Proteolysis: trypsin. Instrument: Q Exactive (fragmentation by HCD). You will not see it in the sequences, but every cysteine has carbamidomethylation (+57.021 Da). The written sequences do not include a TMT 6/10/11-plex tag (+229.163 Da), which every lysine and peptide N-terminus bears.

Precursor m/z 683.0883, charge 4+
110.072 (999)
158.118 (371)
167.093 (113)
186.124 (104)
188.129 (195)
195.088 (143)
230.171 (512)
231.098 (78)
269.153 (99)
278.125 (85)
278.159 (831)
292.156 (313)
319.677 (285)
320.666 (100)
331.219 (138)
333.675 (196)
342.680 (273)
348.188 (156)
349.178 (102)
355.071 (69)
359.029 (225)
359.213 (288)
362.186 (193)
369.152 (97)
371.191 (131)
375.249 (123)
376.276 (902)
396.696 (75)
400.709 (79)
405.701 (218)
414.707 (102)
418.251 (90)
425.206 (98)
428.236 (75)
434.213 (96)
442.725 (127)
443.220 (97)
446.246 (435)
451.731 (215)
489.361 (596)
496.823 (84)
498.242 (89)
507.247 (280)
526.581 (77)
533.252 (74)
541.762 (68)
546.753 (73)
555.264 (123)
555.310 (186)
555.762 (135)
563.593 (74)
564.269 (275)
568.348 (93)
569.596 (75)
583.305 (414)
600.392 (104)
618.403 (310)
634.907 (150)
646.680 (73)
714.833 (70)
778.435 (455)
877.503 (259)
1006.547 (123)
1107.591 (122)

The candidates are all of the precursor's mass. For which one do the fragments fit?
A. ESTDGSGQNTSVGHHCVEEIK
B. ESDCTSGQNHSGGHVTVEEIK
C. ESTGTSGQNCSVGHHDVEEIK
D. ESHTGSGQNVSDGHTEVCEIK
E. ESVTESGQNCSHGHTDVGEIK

Candidate D.

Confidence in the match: near certain, 99%
Identified fragments: H immonium 110.072, GH-28 internal 167.093, GH internal 195.088, intact tag 230.171, TE internal 231.098, b(3)^2 292.156, a(1) 331.219, b(4)-18^2 333.675, b(4)^2 342.680, b(1) 359.213, b(5)-18^2 362.186, b(5)^2 371.191, y(1) 376.276, b(6)-18^2 405.701, b(6)^2 414.707, a(2) 418.251, b(2)-18 428.236, b(7)-18^2 434.213, b(7)^2 443.220, b(2) 446.246, y(2) 489.361, b(8)-18^2 498.242, b(8)^2 507.247, b(9)-18^2 555.264, a(3) 555.310, b(9)-18^2 iso1 555.762, b(9)^2 564.269, b(3) 583.305, y(3)-18 600.392, y(3) 618.403, b(12)^2 714.833, y(4) 778.435, y(5) 877.503, y(6) 1006.547, y(7) 1107.591